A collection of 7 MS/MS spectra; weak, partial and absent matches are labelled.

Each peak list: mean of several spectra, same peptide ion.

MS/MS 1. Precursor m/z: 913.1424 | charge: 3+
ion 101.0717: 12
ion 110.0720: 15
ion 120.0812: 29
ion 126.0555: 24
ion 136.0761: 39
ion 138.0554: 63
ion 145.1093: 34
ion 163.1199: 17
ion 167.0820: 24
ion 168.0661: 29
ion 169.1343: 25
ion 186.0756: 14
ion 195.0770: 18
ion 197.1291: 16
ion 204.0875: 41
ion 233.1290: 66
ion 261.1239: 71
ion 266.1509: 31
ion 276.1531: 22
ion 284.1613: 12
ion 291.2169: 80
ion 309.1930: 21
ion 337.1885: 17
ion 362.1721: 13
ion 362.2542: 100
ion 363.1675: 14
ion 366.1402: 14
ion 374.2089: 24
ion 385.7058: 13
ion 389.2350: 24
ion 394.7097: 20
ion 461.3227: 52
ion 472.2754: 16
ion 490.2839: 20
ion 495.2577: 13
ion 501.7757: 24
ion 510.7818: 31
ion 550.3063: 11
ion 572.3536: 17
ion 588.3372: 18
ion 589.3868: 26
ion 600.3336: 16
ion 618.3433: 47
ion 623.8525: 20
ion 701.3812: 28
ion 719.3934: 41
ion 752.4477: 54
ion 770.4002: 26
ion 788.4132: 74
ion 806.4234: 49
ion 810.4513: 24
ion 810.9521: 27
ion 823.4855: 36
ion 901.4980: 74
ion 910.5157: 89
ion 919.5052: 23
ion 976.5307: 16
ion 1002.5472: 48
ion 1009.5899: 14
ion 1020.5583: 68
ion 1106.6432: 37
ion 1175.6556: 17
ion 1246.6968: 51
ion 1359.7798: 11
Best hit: [iTRAQ4plex]-MITQTSLTPYIAS[Phospho]PVSAYQVAK[iTRAQ4plex] 0.99
Peak identities: 101.0717 -> imm. Q; 136.0761 -> imm. Y; 145.1093 -> intact tag; 169.1343 -> int(PV-CO); 197.1291 -> int(PV); 233.1290 -> int(PY-CO); 261.1239 -> int(PY); 266.1509 -> int(PVS-H2O); 276.1531 -> b1; 284.1613 -> int(PVS); 291.2169 -> y1; 362.1721 -> int(TPY); 362.2542 -> y2; 363.1675 -> int(AYQ); 374.2089 -> int(PYI); 389.2350 -> b2; 461.3227 -> y3; 472.2754 -> b3-H2O; 490.2839 -> b3; 572.3536 -> y4-NH3; 588.3372 -> y10-H3PO4^2; 589.3868 -> y4; 600.3336 -> b4-H2O; 618.3433 -> b4; 623.8525 -> y11-H3PO4^2; 701.3812 -> b5-H2O; 719.3934 -> b5; 752.4477 -> y5; 788.4132 -> b6-H2O; 806.4234 -> b6; 810.4513 -> y14-H3PO4^2; 810.9521 -> y14-H3PO4^2 13C; 823.4855 -> y6; 901.4980 -> b7-H2O; 910.5157 -> y7; 919.5052 -> b7; 1002.5472 -> b8-H2O; 1009.5899 -> y8; 1020.5583 -> b8; 1106.6432 -> y9; 1175.6556 -> y10-H3PO4; 1246.6968 -> y11-H3PO4; 1359.7798 -> y12-H3PO4

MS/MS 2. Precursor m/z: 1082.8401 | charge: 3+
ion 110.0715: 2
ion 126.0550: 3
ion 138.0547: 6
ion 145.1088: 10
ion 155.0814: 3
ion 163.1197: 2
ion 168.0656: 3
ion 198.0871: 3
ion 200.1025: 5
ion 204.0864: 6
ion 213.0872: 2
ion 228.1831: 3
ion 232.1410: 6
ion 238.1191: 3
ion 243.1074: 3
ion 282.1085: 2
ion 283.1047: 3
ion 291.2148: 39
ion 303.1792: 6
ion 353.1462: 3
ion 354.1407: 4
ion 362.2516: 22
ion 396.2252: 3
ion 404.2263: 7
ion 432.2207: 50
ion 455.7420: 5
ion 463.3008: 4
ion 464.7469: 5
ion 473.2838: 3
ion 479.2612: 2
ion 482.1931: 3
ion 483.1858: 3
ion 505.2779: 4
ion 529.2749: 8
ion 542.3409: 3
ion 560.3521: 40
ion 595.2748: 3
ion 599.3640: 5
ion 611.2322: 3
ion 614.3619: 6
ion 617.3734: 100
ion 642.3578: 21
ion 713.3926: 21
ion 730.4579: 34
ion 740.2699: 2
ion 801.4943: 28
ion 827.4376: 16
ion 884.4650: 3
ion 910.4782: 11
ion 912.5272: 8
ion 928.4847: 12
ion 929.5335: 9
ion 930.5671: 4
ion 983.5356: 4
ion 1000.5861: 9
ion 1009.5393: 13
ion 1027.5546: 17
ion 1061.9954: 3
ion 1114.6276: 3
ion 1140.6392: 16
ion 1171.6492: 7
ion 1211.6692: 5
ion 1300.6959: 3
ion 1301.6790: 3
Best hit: [iTRAQ4plex]-SAEPLANTVLAS[Phospho]ET[Phospho]EEEGNAQALGPTAK[iTRAQ4plex] 0.99
Protein: Treacle protein (Tcof1, O08784)
Location: 158-185
Peak identities: 145.1088 -> intact tag; 155.0814 -> int(GP); 200.1025 -> int(AQ); 232.1410 -> b1; 243.1074 -> int(GNA); 291.2148 -> y1; 303.1792 -> b2; 362.2516 -> y2; 396.2252 -> int(PLAN); 404.2263 -> a3; 432.2207 -> b3; 463.3008 -> y3; 529.2749 -> b4; 542.3409 -> y4-H2O; 560.3521 -> y4; 599.3640 -> y5-H2O; 614.3619 -> a5; 617.3734 -> y5; 642.3578 -> b5; 713.3926 -> b6; 730.4579 -> y6; 801.4943 -> y7; 827.4376 -> b7; 910.4782 -> b8-H2O; 912.5272 -> y8-NH3; 928.4847 -> b8; 1000.5861 -> y9; 1009.5393 -> b9-H2O; 1027.5546 -> b9; 1114.6276 -> y10; 1140.6392 -> b10; 1171.6492 -> y11; 1211.6692 -> b11; 1300.6959 -> y12; 1301.6790 -> y12 13C

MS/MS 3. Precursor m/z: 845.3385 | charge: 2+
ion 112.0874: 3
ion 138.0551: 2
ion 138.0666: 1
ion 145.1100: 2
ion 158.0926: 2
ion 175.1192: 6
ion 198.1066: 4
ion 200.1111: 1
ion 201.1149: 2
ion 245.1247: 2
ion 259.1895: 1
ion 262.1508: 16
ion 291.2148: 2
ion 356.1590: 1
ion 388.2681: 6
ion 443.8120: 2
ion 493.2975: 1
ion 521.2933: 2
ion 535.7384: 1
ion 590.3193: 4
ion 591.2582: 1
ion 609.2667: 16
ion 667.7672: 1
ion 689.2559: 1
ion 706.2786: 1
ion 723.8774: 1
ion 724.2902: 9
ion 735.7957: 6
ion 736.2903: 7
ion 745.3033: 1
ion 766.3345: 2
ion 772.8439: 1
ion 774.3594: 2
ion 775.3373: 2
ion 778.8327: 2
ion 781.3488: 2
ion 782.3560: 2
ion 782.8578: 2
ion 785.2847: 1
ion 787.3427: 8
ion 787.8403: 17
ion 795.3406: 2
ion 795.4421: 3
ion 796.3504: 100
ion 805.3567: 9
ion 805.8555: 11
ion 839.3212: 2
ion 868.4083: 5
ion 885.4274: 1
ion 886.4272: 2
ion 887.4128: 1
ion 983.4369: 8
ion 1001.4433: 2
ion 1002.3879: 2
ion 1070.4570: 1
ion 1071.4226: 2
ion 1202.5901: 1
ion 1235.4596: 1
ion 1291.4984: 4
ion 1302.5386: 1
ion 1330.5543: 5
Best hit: [iTRAQ4plex]-RGYS[Phospho]YDDSMESR 0.99
Protein: Pre-mRNA-splicing factor CWC22 homolog (Cwc22, Q8C5N3)
Location: 57-68
Peak identities: 112.0874 -> imm. R-NH3; 145.1100 -> intact tag; 158.0926 -> y1-NH3; 175.1192 -> y1; 245.1247 -> y2-NH3; 262.1508 -> y2; 493.2975 -> a3; 521.2933 -> b3; 535.7384 -> b8-H3PO4^2; 590.3193 -> b4-H3PO4; 591.2582 -> y5-H2O; 609.2667 -> y5; 706.2786 -> y6-H2O; 724.2902 -> y6; 796.3504 -> precursor-H3PO4^2; 839.3212 -> y7; 868.4083 -> b6-H3PO4; 983.4369 -> b7-H3PO4; 1002.3879 -> y8; 1070.4570 -> b8-H3PO4; 1291.4984 -> y11-H3PO4; 1330.5543 -> b10-H3PO4

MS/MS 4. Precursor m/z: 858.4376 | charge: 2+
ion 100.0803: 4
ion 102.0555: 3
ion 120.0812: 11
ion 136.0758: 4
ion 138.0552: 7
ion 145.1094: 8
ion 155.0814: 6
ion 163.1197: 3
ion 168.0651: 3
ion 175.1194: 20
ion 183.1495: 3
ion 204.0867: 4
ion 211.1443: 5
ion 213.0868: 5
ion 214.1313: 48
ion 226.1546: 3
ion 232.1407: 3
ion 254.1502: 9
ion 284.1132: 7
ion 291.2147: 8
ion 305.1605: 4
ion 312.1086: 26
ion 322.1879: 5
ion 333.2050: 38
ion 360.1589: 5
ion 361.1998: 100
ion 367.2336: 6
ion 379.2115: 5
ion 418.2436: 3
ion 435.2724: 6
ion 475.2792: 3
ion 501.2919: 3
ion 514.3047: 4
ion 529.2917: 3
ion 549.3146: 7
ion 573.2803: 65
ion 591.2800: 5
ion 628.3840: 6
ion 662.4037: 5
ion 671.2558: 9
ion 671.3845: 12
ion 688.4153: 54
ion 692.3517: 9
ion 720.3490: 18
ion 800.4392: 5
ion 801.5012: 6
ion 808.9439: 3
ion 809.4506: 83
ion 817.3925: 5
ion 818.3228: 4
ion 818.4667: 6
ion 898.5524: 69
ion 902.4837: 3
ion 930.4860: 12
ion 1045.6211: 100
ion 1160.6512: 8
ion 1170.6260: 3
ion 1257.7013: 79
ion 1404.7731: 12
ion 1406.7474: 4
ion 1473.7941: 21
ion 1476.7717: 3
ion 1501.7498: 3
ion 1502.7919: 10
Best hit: [iTRAQ4plex]-S[Phospho]FPDFPIPGVLFR 0.99
Protein: Adenine phosphoribosyltransferase (Aprt, P08030)
Location: 15-27
Peak identities: 120.0812 -> imm. F; 145.1094 -> intact tag; 155.0814 -> int(PG); 175.1194 -> y1; 183.1495 -> int(PI-CO); 211.1443 -> int(PI); 213.0868 -> int(PD); 254.1502 -> int(PGV); 284.1132 -> a1; 305.1605 -> y2-NH3; 312.1086 -> b1; 322.1879 -> y2; 360.1589 -> int(FPD); 361.1998 -> b2-H3PO4; 367.2336 -> int(IPGV); 418.2436 -> y3-NH3; 435.2724 -> y3; 514.3047 -> int(PGVLF); 573.2803 -> b4-H3PO4; 671.2558 -> b4; 671.3845 -> y6-NH3; 688.4153 -> y6; 720.3490 -> b5-H3PO4; 801.5012 -> y7; 809.4506 -> precursor-H3PO4^2; 818.3228 -> b5; 898.5524 -> y8; 930.4860 -> b7-H3PO4; 1045.6211 -> y9; 1160.6512 -> y10; 1257.7013 -> y11; 1404.7731 -> y12

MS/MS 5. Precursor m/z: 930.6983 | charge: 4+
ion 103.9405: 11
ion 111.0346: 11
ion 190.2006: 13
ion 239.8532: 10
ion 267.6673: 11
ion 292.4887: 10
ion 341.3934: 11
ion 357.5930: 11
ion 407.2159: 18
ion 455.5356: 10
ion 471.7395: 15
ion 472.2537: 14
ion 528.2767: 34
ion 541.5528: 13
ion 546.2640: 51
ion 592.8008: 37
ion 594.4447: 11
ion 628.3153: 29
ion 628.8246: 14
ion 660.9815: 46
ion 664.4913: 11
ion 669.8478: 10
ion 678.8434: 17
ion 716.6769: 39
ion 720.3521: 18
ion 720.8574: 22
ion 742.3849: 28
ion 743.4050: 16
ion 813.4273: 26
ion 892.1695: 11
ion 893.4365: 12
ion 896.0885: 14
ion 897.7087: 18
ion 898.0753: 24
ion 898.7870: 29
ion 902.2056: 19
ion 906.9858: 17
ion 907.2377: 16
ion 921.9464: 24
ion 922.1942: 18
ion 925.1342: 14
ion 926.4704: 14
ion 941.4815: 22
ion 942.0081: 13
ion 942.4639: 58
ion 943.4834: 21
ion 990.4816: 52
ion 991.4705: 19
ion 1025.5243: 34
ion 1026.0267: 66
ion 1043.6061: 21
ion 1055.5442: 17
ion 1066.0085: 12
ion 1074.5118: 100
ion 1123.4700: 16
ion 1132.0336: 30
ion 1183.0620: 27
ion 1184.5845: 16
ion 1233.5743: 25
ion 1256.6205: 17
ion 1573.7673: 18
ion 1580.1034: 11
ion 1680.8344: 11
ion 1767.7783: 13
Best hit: [iTRAQ4plex]-GNTEPVAELEATTDPAPC[Carbamidomethyl]AS[Phospho]PSSAVPTTK[iTRAQ4plex]PAER 0.50; alternatively [iTRAQ4plex]-GNTEPVAELEATTDPAPC[Carbamidomethyl]ASPSS[Phospho]AVPTTK[iTRAQ4plex]PAER 0.20; alternatively [iTRAQ4plex]-GNTEPVAELEATTDPAPC[Carbamidomethyl]ASPS[Phospho]SAVPTTK[iTRAQ4plex]PAER 0.20
Protein: Nuclear receptor corepressor 1 (Ncor1, Q60974)
Location: 760-792
Peak identities for the first candidate: 472.2537 -> y4; 546.2640 -> b4; 628.3153 -> y16^3; 716.6769 -> y19^3; 742.3849 -> b6; 813.4273 -> b7; 926.4704 -> precursor-NH3^4; 941.4815 -> y17-H3PO4^2; 942.4639 -> b8; 990.4816 -> y17^2; 1025.5243 -> y19-H3PO4^2; 1026.0267 -> y18^2; 1043.6061 -> y8; 1055.5442 -> b9; 1066.0085 -> y19-NH3^2; 1074.5118 -> y19^2; 1132.0336 -> y20^2; 1184.5845 -> b10

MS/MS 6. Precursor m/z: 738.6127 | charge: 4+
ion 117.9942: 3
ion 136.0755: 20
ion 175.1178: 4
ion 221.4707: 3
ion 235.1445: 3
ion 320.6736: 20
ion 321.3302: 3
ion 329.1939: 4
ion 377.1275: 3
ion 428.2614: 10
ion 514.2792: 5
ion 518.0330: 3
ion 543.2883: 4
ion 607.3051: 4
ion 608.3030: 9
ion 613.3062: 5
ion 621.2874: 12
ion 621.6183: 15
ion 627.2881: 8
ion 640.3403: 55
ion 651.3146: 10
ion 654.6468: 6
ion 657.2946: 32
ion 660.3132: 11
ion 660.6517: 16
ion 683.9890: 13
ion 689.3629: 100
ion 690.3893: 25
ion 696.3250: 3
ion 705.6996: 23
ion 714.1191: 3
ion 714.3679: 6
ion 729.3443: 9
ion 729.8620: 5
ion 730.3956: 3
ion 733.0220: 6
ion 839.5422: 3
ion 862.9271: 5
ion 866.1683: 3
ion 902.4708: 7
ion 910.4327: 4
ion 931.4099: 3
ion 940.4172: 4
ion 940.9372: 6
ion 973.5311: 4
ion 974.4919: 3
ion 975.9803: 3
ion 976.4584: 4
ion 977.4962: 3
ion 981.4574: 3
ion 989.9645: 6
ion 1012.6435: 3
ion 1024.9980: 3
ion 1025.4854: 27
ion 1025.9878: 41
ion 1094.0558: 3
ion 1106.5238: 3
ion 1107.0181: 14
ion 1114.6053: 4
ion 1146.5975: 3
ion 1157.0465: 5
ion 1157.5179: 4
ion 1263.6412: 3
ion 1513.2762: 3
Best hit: [iTRAQ4plex]-K[iTRAQ4plex]THIQDNHDGTY[Phospho]TVAYVPDVPGR 0.75; alternatively [iTRAQ4plex]-K[iTRAQ4plex]THIQDNHDGTYT[Phospho]VAYVPDVPGR 0.05
Protein: Filamin-A (Flna, Q8BTM8)
Location: 1593-1615
Peak identities for the first candidate: 136.0755 -> imm. Y; 175.1178 -> y1; 320.6736 -> y6^2; 329.1939 -> y3; 428.2614 -> y4; 543.2883 -> y5; 627.2881 -> b13^3; 640.3403 -> y6; 660.3132 -> b14^3; 660.6517 -> b14^3 13C; 683.9890 -> b15^3; 689.3629 -> b9^2; 714.1191 -> precursor-H3PO4^4; 714.3679 -> precursor-H3PO4^4 13C; 902.4708 -> y8; 981.4574 -> b14-NH3^2; 989.9645 -> b14^2; 1025.4854 -> b15^2; 1025.9878 -> b15^2 13C; 1107.0181 -> b16^2

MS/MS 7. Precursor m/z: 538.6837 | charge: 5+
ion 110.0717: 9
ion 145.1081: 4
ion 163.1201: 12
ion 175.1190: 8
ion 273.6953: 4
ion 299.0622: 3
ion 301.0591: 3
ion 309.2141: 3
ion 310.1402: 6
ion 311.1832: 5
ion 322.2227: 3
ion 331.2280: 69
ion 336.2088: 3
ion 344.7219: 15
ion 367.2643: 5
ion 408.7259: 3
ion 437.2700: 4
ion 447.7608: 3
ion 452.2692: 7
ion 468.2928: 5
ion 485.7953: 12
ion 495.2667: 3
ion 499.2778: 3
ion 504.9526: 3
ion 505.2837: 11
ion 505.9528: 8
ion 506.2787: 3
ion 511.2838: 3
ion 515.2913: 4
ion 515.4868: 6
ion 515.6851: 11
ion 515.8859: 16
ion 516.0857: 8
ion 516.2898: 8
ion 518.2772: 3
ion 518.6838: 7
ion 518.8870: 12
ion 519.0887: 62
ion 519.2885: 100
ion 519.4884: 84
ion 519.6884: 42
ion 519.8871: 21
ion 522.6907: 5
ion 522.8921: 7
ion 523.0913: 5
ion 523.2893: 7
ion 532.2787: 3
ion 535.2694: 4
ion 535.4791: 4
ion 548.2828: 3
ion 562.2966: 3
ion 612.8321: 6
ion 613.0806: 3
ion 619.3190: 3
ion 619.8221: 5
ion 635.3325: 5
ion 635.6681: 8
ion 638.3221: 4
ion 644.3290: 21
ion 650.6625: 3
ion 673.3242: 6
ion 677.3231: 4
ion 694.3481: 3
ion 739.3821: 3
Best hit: [iTRAQ4plex]-K[iTRAQ4plex]RDHS[Phospho]NNDREVPPDITK[iTRAQ4plex]R 0.90
Protein: THO complex subunit 2 (Thoc2, B1AZI6)
Location: 1482-1499
Peak identities: 110.0717 -> imm. H; 145.1081 -> intact tag; 175.1190 -> y1; 310.1402 -> int(PPD); 322.2227 -> y4-H2O^2; 331.2280 -> y4^2; 336.2088 -> b3-NH3^2; 344.7219 -> b3^2; 437.2700 -> y6^2; 447.7608 -> b5-H3PO4^2; 452.2692 -> y10^3; 485.7953 -> y7^2; 519.0887 -> precursor-H3PO4^5; 519.2885 -> precursor-H3PO4^5 13C; 519.4884 -> precursor-H3PO4^5 13C2; 519.6884 -> precursor-H3PO4^5 13C3; 619.3190 -> b8-H3PO4^2; 619.8221 -> b8-H3PO4^2 13C

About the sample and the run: The sample under study is from Mus musculus. The data were collected using HCD fragmentation.